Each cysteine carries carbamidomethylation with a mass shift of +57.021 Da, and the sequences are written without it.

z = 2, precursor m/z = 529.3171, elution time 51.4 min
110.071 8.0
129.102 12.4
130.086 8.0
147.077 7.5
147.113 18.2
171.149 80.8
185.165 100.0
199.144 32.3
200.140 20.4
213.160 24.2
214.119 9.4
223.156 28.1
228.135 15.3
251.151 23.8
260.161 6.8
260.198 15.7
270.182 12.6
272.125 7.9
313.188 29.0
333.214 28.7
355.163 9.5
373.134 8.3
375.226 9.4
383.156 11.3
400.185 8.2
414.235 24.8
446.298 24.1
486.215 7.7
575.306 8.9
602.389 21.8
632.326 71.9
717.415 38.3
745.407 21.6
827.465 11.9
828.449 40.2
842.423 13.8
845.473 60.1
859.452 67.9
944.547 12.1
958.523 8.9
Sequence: LVQDGVISVK [99%]
PTMs: none
Molecular formula: C47H84N12O15
Calculated monoisotopic mass: 1056.6179 Da
Mass error: +1.6 ppm
Intensity explained: 50%
Cleavages seen: 7 of 9
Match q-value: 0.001
Organism: Danio rerio
Neutral mass: 1056.620 Da
Stretches of unproven order: G5-V6, S8-V9
Assignments: 147.113: y1, 333.214: y3, 446.298: y4, 602.389: y6, 717.415: y7, 845.473: y8, 944.547: y9, 213.160: b2, 129.102: y1-H2O, 130.086: y1-NH3, 827.465: y8-H2O, 828.449: y8-NH3, 414.235: y8-H2O 2+, 185.165: a2, 200.140: int(VQ-CO), 228.135: int(VQ), 270.182: int(GVI), 272.125: int(DGV), 400.185: int(VQDG)

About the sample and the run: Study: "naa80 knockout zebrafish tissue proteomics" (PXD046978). The sample was prepared from Danio rerio. The sample: material: gut; genotype: wild type. The sample was digested using trypsin. Instrument used: Orbitrap Exploris 480. Fragmentation used: HCD.